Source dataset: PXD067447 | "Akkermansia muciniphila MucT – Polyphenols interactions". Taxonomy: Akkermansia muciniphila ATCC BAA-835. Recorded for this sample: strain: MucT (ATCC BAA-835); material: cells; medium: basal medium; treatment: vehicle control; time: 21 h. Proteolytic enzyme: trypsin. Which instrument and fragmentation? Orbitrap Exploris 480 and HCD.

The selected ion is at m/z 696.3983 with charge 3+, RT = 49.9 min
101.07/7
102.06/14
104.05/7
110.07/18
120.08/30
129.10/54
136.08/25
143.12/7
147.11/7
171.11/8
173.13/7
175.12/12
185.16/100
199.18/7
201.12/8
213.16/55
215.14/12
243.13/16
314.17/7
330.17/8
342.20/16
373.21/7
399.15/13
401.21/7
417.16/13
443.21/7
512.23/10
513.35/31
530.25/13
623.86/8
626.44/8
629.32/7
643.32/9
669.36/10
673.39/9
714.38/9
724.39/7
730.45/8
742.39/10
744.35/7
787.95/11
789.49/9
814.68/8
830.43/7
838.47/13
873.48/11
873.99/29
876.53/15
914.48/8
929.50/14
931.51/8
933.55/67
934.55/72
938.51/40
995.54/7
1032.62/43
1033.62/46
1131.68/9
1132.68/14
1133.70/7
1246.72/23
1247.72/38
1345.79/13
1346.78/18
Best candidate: VLEATDIVDVVGSYLPLKR, almost certain
Modifications: none
Elemental formula: C95H159N23O29
Calculated monoisotopic mass: 2086.1674 Da
Precursor mass error: +2.7 ppm
Matched intensity: 61%
Backbone bonds with an ion: 13 of 18
Source protein: DNA primase (dnaG, B2UM01)
Residues: 12-30
Protein's organism: Akkermansia muciniphila
Observed mass: 2086.173 Da
Order taken from the database: V1-L2, A4-D6, P16-K18
Fragment ions:
mz,ion
102.06,immonium E
136.08,immonium Y
175.12,y1+
185.16,a2+
213.16,b2+
215.14,LE-CO internal
243.13,LE internal
314.17,LEA internal
330.17,TDI internal
342.20,b3+
401.21,ATDI internal
417.16,EATD internal
443.21,DIVD internal
513.35,y4+
623.86,y11++
626.44,y5+
629.32,b6+
673.39,y12++
724.39,b7-H2O+
742.39,b7+
789.49,y6+
876.53,y7+
929.50,y17-NH3++
933.55,y8+
934.55,y8+ M+1
1032.62,y9+
1033.62,y9+ M+1
1131.68,y10+
1246.72,y11+
1345.79,y12+
1346.78,y12+ M+1